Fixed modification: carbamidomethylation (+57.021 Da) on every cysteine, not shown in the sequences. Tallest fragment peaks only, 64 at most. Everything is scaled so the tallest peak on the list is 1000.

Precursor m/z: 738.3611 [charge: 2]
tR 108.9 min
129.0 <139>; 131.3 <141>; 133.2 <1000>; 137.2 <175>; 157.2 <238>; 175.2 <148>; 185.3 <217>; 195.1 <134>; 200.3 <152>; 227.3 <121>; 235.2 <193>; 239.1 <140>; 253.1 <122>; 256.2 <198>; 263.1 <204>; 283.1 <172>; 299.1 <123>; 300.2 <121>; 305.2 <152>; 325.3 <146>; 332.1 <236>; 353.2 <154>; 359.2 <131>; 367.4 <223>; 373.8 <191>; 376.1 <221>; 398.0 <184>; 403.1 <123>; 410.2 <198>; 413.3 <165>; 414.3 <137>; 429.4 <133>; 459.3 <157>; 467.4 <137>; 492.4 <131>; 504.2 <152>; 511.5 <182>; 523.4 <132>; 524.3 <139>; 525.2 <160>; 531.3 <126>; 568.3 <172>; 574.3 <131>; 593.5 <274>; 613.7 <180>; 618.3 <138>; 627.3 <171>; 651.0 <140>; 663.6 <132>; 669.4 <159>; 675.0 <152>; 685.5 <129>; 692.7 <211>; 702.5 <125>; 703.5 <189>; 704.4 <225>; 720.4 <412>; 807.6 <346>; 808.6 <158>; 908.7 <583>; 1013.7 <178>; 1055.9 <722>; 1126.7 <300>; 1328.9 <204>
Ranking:
1) FDSAFTDVTGLFR (confident, 99%)
Mods: none
Molecular formula: C68H98N16O21
Matched intensity: 31%
Residues whose order the peaks leave open: G10-F12
Fragment annotation: y1 175.2; y4 492.4; y5 593.5; y6 692.7; y7 807.6; y8 908.7; y9 1055.9; y10 1126.7; y12 1328.9; b2 263.1; b5 568.3; b6 669.4; y1-H2O 157.2; a2 235.2; y7 M+1 808.6

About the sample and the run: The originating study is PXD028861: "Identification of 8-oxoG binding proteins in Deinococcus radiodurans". Biological source: Deinococcus radiodurans R1 = ATCC 13939 = DSM 20539. Protease used: trypsin. Fragmentation | HCD. MS2 resolution: low (0.5 m/z tolerance).